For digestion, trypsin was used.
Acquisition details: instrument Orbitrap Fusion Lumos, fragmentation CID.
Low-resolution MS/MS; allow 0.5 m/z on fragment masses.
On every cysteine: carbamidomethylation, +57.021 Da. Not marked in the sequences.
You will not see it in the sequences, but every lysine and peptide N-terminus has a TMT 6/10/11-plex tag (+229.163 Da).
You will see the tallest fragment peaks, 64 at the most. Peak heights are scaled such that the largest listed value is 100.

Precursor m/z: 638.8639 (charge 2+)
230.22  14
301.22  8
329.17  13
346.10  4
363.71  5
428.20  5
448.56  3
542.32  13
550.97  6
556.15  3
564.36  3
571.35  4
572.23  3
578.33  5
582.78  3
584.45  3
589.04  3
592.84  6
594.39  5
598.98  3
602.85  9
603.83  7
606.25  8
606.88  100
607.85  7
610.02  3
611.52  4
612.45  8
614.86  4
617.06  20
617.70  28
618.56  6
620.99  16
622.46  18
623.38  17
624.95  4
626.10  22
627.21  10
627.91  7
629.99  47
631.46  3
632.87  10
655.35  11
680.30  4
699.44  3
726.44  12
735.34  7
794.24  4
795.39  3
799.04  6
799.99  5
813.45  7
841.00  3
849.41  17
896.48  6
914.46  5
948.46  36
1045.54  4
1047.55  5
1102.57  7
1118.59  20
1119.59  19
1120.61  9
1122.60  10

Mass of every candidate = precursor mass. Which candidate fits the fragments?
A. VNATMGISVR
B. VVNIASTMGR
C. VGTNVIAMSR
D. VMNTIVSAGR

Option B. Series b and y, matched ions: 3 for A, 14 for B, 4 for C and 6 for D.

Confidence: 99%
Assigned peaks:
* 301.22 = a1
* 329.17 = b1
* 346.10 = y3-NH3
* 428.20 = b2
* 542.32 = b3
* 622.46 = y6
* 629.99 = p-H2O^2
* 655.35 = b4
* 726.44 = b5
* 735.34 = y7
* 813.45 = b6
* 849.41 = y8
* 896.48 = b7-H2O
* 914.46 = b7
* 948.46 = y9
* 1045.54 = b8
* 1102.57 = b9